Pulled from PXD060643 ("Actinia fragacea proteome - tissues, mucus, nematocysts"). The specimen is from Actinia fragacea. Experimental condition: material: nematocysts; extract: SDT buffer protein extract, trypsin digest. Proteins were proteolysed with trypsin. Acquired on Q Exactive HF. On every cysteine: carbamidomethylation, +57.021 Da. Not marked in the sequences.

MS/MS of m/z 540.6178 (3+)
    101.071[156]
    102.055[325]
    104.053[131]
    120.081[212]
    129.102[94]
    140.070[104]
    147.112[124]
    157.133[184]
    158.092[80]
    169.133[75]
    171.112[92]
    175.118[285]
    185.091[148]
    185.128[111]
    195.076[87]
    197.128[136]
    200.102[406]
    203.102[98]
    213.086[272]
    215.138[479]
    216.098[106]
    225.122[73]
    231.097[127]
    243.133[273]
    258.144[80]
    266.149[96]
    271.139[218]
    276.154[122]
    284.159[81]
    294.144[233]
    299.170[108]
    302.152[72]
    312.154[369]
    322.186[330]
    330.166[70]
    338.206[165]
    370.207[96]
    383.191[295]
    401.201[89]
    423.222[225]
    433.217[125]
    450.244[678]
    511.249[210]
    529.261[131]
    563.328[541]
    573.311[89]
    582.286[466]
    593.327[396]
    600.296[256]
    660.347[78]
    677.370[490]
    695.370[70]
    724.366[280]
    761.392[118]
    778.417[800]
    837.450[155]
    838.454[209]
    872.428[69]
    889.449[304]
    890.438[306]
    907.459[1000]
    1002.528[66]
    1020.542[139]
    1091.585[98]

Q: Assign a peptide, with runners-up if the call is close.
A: ETVAQAIETNIQFR
Confidence: 99%
Other contenders: nothing close

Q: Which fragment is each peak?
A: 175.118 (y(1)), 322.186 (y(2)), 450.244 (y(3)), 563.328 (y(4)), 677.370 (y(5)), 778.417 (y(6)), 907.459 (y(7)), 1020.542 (y(8)), 1091.585 (y(9)), 695.370 (y(12) 2+), 231.097 (b(2)), 330.166 (b(3)), 401.201 (b(4)), 529.261 (b(5)), 600.296 (b(6)), 158.092 (y(1)-NH3), 433.217 (y(3)-NH3), 660.347 (y(5)-NH3), 761.392 (y(6)-NH3), 889.449 (y(7)-H2O), 890.438 (y(7)-NH3), 1002.528 (y(8)-H2O), 213.086 (b(2)-H2O), 312.154 (b(3)-H2O), 383.191 (b(4)-H2O), 511.249 (b(5)-H2O), 582.286 (b(6)-H2O), 102.055 (a(1)), 203.102 (a(2)), 157.133 (int AI-CO), 171.112 (int VA), 185.128 (int AI), 200.102 (int AQ), 215.138 (int IE-CO), 216.098 (int TN), 225.122 (int IE-H2O), 243.133 (int IE), 271.139 (int AQA), 299.170 (int VAQ), 370.207 (int VAQA), 101.071 (Imm-Q), 120.081 (Imm-F)

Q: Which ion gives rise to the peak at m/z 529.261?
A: m/z 529.261 represents b(5), namely the first 5 residues (ETVAQ), charge 1+.

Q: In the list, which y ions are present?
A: y1, y2, y3, y4, y5, y6, y7, y8, y9 and y12.